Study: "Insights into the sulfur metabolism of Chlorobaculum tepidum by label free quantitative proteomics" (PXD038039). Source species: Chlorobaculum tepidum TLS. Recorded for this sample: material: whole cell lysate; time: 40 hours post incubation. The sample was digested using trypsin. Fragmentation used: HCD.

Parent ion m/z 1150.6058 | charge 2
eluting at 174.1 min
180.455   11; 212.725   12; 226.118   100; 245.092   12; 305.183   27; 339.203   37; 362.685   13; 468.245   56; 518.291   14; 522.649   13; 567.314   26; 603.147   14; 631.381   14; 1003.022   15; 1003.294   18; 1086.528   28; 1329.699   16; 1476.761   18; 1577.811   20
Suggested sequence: GVPQIEVTFDIDANGILNVSAK
Assignment confidence: good
Mods: none; Formula: C102H166N26O34; Monoisotopic mass: 2299.2060 Da; Bond coverage: 7 of 21; Organism: Chlorobaculum tepidum; Order taken from the database: G1-V7, I11-I16, N18-V19, S20-K22
Peak assignments: 305.183 is y_3 | 518.291 is y_5 | 631.381 is y_6 | 1329.699 is y_13 | 1476.761 is y_14 | 1577.811 is y_15 | 1086.528 is b_10 | 339.203 is int PQI | 468.245 is int PQIE | 567.314 is int PQIEV